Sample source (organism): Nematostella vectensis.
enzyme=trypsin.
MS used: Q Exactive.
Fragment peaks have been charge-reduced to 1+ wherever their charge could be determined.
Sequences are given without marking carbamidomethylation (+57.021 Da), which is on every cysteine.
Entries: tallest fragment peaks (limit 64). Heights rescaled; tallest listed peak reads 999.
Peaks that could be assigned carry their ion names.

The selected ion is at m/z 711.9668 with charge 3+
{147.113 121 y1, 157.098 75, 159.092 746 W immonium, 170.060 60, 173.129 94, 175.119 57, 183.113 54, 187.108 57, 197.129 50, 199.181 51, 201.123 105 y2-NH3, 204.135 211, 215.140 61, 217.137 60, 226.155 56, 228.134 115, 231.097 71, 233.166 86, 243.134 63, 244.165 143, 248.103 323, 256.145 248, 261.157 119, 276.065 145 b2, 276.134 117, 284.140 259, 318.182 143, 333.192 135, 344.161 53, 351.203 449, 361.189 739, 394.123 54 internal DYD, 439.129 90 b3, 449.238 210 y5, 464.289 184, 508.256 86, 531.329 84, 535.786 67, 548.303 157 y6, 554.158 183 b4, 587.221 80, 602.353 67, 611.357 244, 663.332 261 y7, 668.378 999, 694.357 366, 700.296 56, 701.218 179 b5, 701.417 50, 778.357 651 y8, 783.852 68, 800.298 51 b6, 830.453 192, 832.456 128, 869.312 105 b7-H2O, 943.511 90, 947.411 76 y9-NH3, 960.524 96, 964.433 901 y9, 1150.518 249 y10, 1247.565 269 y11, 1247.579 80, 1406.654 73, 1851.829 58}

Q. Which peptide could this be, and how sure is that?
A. CDYDFVSPWWDDVSSGAK
P(correct): 0.98